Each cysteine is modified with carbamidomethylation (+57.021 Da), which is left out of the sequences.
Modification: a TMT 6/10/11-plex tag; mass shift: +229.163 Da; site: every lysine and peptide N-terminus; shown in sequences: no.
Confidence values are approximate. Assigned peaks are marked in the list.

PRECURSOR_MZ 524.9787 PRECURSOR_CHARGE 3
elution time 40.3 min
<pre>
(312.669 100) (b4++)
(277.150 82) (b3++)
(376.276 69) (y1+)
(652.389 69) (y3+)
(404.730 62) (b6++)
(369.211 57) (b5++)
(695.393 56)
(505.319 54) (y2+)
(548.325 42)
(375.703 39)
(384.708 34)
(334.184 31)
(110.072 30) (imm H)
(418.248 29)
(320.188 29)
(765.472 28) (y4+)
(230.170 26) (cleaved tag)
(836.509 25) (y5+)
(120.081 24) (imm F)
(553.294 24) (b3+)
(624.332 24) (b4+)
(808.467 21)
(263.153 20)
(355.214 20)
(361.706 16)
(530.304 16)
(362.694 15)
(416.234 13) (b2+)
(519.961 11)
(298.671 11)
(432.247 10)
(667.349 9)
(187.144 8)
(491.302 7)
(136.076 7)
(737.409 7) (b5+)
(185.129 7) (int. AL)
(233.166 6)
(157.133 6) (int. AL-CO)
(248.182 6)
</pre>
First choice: GEHALALFEK
Posterior probability: 99%
Modified residues: only the fixed ones
Intensity explained: 61%
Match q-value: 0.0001
Neutral mass: 1571.914 Da
Stretches of unproven order: G1-E2

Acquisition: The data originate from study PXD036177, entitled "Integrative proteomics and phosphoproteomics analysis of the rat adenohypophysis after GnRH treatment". The sample was obtained from Rattus norvegicus. Experimental condition: material: adenohypophysis; multiplexed conditions: negative control and GnRH (gonadorelin) treated. Digest: trypsin. How were the spectra acquired? On Q Exactive HF, using HCD.